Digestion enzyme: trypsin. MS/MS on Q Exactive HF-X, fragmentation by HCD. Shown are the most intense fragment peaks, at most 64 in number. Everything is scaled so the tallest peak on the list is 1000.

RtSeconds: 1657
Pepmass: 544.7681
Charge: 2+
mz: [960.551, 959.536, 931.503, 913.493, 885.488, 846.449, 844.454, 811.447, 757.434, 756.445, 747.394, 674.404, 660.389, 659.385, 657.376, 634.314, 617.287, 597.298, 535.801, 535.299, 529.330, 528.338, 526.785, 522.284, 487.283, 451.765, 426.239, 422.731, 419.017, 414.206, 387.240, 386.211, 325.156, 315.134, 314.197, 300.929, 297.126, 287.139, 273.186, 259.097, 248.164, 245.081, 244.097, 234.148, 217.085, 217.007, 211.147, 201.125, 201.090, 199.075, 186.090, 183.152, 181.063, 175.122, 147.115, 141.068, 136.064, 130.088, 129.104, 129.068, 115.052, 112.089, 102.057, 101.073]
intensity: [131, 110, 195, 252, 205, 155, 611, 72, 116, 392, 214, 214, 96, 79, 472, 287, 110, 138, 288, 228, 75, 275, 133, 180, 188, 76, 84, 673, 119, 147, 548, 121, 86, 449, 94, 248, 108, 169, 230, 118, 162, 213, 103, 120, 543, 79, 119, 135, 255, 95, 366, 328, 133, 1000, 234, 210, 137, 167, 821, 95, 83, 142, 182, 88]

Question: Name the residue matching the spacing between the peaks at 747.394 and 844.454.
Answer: It works out to 97.060, which fits proline (P) (residue mass 97.053).

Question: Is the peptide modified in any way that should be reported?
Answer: The answer is no.

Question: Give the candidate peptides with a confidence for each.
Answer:
1. DEPIQEETK, probability 0.99

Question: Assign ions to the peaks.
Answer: 101.073 [imm Q], 102.057 [imm E], 129.104 [y1-H2O], 130.088 [y1-NH3], 147.115 [y1], 217.085 [a2], 245.081 [b2], 248.164 [y2], 422.731 [y7²⁺], 597.298 [int(PIQEE)], 617.287 [y5-NH3], 634.314 [y5], 747.394 [y6], 844.454 [y7]

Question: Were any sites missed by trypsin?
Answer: No missed cleavages.